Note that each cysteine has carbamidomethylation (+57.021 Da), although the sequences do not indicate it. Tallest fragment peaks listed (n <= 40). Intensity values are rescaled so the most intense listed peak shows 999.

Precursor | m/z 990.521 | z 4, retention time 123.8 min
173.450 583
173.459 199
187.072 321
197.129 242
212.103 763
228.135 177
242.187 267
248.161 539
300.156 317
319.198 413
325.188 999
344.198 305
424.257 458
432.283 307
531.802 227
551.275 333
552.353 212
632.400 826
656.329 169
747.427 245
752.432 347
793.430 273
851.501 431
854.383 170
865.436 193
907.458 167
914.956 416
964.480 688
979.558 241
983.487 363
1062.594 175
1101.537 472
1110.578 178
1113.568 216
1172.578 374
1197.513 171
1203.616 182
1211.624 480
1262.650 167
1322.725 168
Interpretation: DAIKPNLVQTLENTPVFIHGGPFANIAHGCN[Deamidated]SILATK
Conf.: confident, 99%
Lower-ranked matches: -
Modified residues: deamidation on N31; Calculated mass: 3958.0411 Da; Explained intensity: 82%; Bond coverage: 19 of 36; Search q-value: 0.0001; Protein match: Formate--tetrahydrofolate ligase (fhs, Q8RHF4); Location: 248-284; Observed mass: 3958.055 Da; Residues the ladder does not order: D1-A2, K4-L7, T10-E12, N13-T14, P15-V16, F17-I18, G20-I26, S32-I33, T36-K37
Fragment assignments: 248.161 (y(2)); 319.198 (y(3)); 432.283 (y(4)); 632.400 (y(6)); 747.427 (y(7)); 907.458 (y(8)); 964.480 (y(9)); 1101.537 (y(10)); 551.275 (y(10) 2+); 1172.578 (y(11)); 914.956 (y(18) 2+); 983.487 (y(19) 2+); 1113.568 (y(21) 2+); 1211.624 (y(23) 2+); 187.072 (b(2)); 300.156 (b(3)); 752.432 (b(7)); 851.501 (b(8)); 979.558 (b(9)); 1322.725 (b(12)); 1062.594 (b(10)-H2O); 531.802 (b(10)-H2O 2+); 197.129 (internal PV); 212.103 (internal PN); 228.135 (internal NL); 242.187 (internal IK); 325.188 (internal PNL); 344.198 (internal PVF); 424.257 (internal PNLV)

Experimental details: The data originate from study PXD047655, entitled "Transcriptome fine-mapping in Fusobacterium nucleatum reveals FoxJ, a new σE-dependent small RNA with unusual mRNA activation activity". Sample source (organism): Fusobacterium nucleatum subsp. nucleatum ATCC 23726. The sample: strain: ATCC 23726; material: cells; genome: NZ_CP028109.1. The proteins had been digested by trypsin. Instrument: Orbitrap Fusion; fragmentation: HCD.